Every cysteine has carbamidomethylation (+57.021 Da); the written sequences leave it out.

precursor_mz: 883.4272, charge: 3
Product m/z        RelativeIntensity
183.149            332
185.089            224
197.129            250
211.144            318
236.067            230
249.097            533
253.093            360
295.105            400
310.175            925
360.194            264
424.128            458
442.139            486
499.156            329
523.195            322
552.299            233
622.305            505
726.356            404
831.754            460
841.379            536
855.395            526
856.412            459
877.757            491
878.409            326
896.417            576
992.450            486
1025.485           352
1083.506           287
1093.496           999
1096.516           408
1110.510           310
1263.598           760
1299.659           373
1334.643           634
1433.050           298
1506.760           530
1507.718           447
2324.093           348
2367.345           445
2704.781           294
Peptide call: [Acetyl]-DHM[Oxidation]VLLEFVTAAGITHGMDELYK
Match probability: 80%
Measured neutral mass: 2647.260 Da
Explained peaks: [(1093.496, "y9"), (310.175, "y2"), (1263.598, "y11"), (1334.643, "y12"), (896.417, "b7"), (855.395, "y7"), (622.305, "b10^2"), (877.757, "precursor-17^3"), (992.450, "y8"), (442.139, "b3"), (424.128, "b3-18"), (295.105, "b2"), (878.409, "b7-18"), (523.195, "b4-18"), (360.194, "int(M[Oxidation]VL)"), (552.299, "y4")]

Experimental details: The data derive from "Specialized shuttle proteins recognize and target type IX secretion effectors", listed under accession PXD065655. Sample: Flavobacterium johnsoniae. Sample conditions: strain: CJ1827 (streptomycin-resistant derivative of ATCC 17061); material: cell lysate; medium: Casitone Yeast Extract (CYE); extract: anti-GFP co-immunoprecipitation after DSSO cross-linking. Digestion: trypsin. Data acquired on Q Exactive Plus. The software merged each recognised isotope cluster into one peak at charge 1.